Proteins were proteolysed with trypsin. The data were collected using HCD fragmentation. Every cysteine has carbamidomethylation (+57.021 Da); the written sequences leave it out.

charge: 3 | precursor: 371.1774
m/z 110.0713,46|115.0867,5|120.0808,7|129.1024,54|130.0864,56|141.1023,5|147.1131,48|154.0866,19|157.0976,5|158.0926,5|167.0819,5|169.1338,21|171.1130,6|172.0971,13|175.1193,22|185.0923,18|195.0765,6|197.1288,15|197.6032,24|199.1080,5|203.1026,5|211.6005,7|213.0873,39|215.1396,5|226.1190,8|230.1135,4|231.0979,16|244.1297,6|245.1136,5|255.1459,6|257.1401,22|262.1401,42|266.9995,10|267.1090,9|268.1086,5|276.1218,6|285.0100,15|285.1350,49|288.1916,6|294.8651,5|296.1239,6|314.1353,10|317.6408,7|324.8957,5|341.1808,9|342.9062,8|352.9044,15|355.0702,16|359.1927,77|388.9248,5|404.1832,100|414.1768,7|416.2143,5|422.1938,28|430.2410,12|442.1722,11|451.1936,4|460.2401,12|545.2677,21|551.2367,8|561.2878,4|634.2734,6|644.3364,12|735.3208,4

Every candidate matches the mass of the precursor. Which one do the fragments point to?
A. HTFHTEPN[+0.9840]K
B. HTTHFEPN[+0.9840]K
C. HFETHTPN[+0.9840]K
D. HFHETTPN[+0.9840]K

Candidate D. Compare the matched b and y ions: 3 for A, 3 for B, 6 for C and 10 for D.

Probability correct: 99%
Labelled peaks: immonium H = 110.0713 | immonium F = 120.0808 | y1-H2O = 129.1024 | y1-NH3 = 130.0864 | y1 = 147.1131 | int TP-CO = 171.1130 | int PN[+0.9840]-CO = 185.0923 | int TP = 199.1080 | int TT = 203.1026 | b3^2 = 211.6005 | int PN[+0.9840] = 213.0873 | int ET = 231.0979 | y2-H2O = 244.1297 | y2-NH3 = 245.1136 | a2 = 257.1401 | y2 = 262.1401 | int HE = 267.1090 | b4^2 = 276.1218 | b2 = 285.1350 | int TPN[+0.9840]-H2O = 296.1239 | int TPN[+0.9840] = 314.1353 | b5-H2O^2 = 317.6408 | y3-H2O = 341.1808 | y3 = 359.1927 | b3-H2O = 404.1832 | int FHE = 414.1768 | b3 = 422.1938 | y4 = 460.2401 | b4 = 551.2367 | y5 = 561.2878 | b5-H2O = 634.2734 | b6-H2O = 735.3208